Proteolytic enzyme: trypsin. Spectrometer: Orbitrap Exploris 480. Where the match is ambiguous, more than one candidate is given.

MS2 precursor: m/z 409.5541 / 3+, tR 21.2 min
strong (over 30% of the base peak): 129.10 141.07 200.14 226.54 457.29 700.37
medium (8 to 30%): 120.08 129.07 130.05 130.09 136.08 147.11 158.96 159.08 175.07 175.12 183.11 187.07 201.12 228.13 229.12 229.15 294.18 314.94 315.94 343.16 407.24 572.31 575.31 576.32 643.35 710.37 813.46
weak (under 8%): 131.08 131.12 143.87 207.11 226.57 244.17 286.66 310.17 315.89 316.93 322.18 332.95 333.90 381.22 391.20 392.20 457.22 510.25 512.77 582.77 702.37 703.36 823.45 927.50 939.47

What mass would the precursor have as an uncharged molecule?
1225.640 Da, from (m/z − 1.00728) × 3.

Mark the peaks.
147.11 y1; 244.17 y2; 457.29 y4; 229.15 y4++; 572.31 y5; 286.66 y5++; 643.35 y6; 322.18 y6++; 700.37 y7; 813.46 y8; 407.24 y8++; 927.50 y9; 187.07 b2; 129.10 y1-H2O; 130.09 y1-NH3; 510.25 b5-NH3; 159.08 a2; 343.16 int. DIN

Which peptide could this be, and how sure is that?
ADINIGADGRPK 0.99